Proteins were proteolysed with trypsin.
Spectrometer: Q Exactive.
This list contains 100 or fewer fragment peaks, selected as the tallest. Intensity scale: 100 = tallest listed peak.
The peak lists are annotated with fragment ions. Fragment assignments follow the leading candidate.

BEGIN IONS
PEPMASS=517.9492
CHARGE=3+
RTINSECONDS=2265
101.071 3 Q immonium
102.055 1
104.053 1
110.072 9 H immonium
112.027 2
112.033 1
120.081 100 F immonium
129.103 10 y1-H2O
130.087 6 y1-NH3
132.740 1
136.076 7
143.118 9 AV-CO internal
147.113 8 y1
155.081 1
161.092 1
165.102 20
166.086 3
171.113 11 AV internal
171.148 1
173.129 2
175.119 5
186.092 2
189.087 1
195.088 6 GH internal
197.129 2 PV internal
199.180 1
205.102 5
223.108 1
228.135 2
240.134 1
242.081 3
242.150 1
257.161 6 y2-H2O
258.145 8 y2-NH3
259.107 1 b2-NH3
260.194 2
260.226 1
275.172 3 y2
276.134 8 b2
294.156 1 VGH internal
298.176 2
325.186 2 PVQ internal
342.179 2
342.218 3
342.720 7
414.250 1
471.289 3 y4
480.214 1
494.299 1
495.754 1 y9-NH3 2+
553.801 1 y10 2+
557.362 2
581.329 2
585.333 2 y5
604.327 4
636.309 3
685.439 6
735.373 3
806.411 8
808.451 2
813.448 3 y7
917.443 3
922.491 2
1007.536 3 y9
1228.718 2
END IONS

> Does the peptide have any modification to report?
None to report.

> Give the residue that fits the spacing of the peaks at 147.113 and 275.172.
A difference of 128.059 is observed; it matches glutamine (Q), residue mass 128.059.

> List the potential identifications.
  FQAVVGHLDNPVQK [99%]
Another precursor seems to contribute: INNISFTVK, charge 2, m/z 518.30; its peaks: b2 228.135, b3 342.179, y4 494.299, y5 581.329, y7 808.451